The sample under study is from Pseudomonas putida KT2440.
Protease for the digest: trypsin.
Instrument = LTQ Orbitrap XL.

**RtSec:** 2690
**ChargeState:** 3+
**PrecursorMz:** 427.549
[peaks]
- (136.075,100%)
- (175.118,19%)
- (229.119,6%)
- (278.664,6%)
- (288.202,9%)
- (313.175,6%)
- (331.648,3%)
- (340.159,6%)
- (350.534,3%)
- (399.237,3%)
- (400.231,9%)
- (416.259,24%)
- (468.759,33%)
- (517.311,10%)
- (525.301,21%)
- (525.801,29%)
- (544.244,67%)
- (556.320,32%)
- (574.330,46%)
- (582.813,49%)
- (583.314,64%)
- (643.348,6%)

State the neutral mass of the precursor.
1279.625 Da, where the mass equals 3 times (m/z − 1.00728).

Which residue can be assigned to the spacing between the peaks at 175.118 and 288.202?
The peaks are 113.084 apart, matching leucine or isoleucine (L/I) with residue mass 113.084.

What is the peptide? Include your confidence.
GRQSDYGTQLR, probability 0.99

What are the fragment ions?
{"imm(Y)": 136.075, "y(1)": 175.118, "y(5)-H2O 2+": 278.664, "y(2)": 288.202, "y(3)-NH3": 399.237, "y(3)": 416.259, "y(4)": 517.311, "b(5)": 544.244, "y(5)-H2O": 556.320, "y(5)": 574.330}